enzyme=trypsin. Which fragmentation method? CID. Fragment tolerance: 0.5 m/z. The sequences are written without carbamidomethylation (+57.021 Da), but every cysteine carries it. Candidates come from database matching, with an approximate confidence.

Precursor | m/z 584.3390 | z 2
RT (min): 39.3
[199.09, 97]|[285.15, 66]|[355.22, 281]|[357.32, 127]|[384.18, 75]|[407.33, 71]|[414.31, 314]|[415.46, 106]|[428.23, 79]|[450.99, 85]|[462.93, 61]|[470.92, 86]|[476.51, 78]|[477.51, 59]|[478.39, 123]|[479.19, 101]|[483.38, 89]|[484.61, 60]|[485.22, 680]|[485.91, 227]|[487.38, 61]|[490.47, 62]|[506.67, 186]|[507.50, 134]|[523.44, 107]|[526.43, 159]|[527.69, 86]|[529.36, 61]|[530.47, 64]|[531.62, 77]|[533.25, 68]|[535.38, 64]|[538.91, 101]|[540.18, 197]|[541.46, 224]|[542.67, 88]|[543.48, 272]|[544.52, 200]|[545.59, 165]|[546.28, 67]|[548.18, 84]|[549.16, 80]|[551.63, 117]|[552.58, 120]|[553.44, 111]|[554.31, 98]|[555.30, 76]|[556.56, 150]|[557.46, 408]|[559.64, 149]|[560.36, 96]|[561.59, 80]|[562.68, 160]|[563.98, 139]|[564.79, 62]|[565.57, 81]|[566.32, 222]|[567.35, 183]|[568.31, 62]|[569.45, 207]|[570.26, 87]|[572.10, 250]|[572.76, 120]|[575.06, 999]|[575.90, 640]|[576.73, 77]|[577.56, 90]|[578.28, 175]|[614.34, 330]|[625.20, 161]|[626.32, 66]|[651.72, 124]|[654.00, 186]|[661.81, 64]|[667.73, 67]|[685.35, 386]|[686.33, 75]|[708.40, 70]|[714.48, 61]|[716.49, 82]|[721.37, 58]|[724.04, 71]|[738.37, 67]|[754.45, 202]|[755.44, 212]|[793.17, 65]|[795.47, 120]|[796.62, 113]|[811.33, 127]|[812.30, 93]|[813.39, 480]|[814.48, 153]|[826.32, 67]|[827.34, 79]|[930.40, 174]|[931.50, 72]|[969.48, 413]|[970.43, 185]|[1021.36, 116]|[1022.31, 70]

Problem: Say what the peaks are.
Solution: [(357.32, "y3 +PLK"), (414.31, "y4 +G"), (614.34, "y6 +AE"), (685.35, "y7 +A"), (813.39, "y8 +Q"), (407.33, "y8²⁺"), (969.48, "y9 +K[+27.9949]"), (485.22, "y9²⁺"), (199.09, "b2 +VV"), (355.22, "b3 +K[+27.9949]"), (483.38, "b4 +Q"), (754.45, "b7 +AAE"), (811.33, "b8 +G"), (795.47, "y8-H2O"), (575.06, "prec-H2O²⁺"), (415.46, "y4 13C"), (686.33, "y7 13C"), (814.48, "y8 13C"), (970.43, "y9 13C")]

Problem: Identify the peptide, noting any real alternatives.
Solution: {"VVK[+27.9949]QAAEGPLK": 0.90}